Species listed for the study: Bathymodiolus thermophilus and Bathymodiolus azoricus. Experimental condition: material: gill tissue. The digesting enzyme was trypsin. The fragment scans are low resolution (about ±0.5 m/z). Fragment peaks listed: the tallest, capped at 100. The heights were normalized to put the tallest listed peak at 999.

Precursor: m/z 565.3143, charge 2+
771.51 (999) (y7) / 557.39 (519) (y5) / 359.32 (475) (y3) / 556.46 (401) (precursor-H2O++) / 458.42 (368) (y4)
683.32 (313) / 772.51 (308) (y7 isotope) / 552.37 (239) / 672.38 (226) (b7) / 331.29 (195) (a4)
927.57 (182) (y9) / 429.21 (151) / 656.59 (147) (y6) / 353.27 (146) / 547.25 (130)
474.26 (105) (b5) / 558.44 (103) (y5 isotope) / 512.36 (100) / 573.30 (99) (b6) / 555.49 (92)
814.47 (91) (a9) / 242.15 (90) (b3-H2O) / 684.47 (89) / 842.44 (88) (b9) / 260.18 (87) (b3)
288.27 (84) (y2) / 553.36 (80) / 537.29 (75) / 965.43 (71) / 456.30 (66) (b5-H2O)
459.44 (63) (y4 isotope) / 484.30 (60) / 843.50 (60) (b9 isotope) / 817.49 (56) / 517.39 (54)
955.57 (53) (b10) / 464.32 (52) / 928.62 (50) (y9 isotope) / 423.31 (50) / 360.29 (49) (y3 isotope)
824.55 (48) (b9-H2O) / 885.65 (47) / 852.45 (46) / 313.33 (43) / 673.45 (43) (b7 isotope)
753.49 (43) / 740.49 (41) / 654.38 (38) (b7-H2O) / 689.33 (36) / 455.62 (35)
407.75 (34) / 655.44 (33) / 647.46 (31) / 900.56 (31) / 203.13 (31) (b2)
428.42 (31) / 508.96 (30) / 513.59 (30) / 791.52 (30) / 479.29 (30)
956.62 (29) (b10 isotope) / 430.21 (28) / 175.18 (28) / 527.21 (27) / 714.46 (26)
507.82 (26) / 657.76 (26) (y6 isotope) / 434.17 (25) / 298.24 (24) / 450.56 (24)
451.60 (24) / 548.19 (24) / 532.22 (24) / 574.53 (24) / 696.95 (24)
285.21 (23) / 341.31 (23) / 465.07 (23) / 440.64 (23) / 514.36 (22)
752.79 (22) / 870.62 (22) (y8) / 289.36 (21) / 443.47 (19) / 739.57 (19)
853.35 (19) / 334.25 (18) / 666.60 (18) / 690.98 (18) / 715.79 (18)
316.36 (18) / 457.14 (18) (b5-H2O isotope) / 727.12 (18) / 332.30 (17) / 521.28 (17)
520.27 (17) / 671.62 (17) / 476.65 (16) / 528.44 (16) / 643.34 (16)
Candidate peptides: {"DSGVDVVVALR": "99%"}
Modified residues: none; Mass error: +0.1 ppm; Bond coverage: 9 of 10; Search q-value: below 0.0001